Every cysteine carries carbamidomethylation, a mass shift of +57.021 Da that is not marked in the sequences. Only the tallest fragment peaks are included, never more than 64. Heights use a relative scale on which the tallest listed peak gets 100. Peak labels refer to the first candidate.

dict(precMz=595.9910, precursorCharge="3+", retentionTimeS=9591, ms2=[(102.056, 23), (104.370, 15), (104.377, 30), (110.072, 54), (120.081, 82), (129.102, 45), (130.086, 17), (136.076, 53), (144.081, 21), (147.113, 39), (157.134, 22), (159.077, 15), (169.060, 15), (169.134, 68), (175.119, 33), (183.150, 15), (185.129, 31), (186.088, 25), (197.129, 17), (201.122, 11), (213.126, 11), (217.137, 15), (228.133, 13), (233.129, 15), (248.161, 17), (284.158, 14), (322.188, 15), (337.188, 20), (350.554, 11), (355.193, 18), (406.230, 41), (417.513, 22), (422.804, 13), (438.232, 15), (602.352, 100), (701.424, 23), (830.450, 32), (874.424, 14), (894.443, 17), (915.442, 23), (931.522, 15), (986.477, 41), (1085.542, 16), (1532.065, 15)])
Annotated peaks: 147.113 is y1; 248.161 is y2; 406.230 is y4; 602.352 is y6; 701.424 is y7; 915.442 is b8; 986.477 is b9; 1085.542 is b10; 129.102 is y1-H2O; 130.086 is y1-NH3; 217.137 is a2; 284.158 is PVS internal; 322.188 is ALH internal; 110.072 is immonium H; 136.076 is immonium Y
Sequences that fit:
- LMALHAYDAVVPVSATK	good
PTMs: none; Formula: C81H132N20O23S; Precursor mass error: +0.9 ppm; Intensity explained: 44%; Bond coverage: 7 of 16; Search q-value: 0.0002; Protein match: GTPase Era (era, Q7WD33); Residues: 141-157

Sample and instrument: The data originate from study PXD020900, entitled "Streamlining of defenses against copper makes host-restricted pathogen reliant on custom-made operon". Sample organism: Bordetella bronchiseptica. The digest was prepared with trypsin. The measurements were made on Q Exactive.